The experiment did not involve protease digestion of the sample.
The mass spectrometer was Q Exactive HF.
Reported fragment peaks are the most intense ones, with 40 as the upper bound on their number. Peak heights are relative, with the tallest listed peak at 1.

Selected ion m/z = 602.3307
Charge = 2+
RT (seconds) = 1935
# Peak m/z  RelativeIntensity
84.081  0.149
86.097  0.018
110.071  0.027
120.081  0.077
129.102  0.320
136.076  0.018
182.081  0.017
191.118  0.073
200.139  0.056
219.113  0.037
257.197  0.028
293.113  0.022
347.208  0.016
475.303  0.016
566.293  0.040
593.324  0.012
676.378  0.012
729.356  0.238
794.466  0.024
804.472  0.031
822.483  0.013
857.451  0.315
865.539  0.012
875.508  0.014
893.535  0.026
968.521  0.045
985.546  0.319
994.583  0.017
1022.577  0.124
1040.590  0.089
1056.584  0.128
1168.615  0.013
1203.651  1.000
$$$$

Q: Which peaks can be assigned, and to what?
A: 84.081 -> Imm-K-NH3 | 120.081 -> Imm-F | 136.076 -> Imm-Y | 182.081 -> y1 | 191.118 -> a2 | 200.139 -> int AK | 219.113 -> b2 | 257.197 -> int KK | 293.113 -> y2-H2O | 347.208 -> b3 | 475.303 -> b4 | 566.293 -> y4 | 593.324 -> p-H2O++ | 729.356 -> y5 | 794.466 -> b6 | 857.451 -> y6 | 865.539 -> a7 | 893.535 -> b7 | 968.521 -> y7-NH3 | 985.546 -> y7 | 994.583 -> a8 | 1022.577 -> b8 | 1056.584 -> y8 | 1203.651 -> p

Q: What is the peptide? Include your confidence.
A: FAKKYRVEY, probability 0.99

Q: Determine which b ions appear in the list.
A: b2, b3, b4, b6, b7 and b8.

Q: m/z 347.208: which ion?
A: m/z 347.208, ion b3, the first 3 residues (FAK), charge 1+.